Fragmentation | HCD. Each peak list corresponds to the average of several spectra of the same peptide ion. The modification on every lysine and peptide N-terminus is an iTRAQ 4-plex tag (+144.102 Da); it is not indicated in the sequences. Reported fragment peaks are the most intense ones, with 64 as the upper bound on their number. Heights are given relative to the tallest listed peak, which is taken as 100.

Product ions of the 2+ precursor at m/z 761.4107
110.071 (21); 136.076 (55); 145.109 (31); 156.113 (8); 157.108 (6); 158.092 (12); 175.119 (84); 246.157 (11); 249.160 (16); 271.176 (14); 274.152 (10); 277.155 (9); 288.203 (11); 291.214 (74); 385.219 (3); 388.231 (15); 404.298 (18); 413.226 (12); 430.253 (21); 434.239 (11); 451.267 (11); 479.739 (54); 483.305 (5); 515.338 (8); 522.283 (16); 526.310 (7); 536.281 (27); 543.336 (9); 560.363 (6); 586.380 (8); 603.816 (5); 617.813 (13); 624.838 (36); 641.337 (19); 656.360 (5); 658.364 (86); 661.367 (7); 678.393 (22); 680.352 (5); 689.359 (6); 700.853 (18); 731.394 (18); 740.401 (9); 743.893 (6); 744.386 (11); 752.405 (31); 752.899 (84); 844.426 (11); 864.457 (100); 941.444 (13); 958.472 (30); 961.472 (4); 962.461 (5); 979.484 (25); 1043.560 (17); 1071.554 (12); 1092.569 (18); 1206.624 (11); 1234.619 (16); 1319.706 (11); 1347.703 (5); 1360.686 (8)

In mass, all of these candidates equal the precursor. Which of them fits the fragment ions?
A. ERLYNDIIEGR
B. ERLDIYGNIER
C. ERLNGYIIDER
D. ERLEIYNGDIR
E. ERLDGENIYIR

ERLDGENIYIR, option E. Per candidate, the matched b and y ions number 8 for A, 10 for B, 8 for C, 11 for D and 20 for E.

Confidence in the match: firm
What each peak is: {"imm. Y": 136.076, "tag ion": 145.109, "y1-H2O": 157.108, "y1-NH3": 158.092, "y1": 175.119, "a1": 246.157, "int(IY-CO)": 249.160, "y2-NH3": 271.176, "b1": 274.152, "int(IY)": 277.155, "y2": 288.203, "int(RLD)": 385.219, "b2-NH3": 413.226, "b2": 430.253, "y3-NH3": 434.239, "y3": 451.267, "b7++": 479.739, "a3": 515.338, "b3-NH3": 526.310, "b8++": 536.281, "b3": 543.336, "b9++": 617.813, "y10++": 624.838, "b4-NH3": 641.337, "b4": 658.364, "y5-NH3": 661.367, "y5": 678.393, "prec-H2O++": 752.405, "prec-NH3++": 752.899, "b6": 844.426, "y7": 864.457, "b7-NH3": 941.444, "b7": 958.472, "y8-H2O": 961.472, "y8-NH3": 962.461, "y8": 979.484, "a8": 1043.560, "b8": 1071.554, "y9": 1092.569, "a9": 1206.624, "b9": 1234.619, "a10": 1319.706, "b10": 1347.703}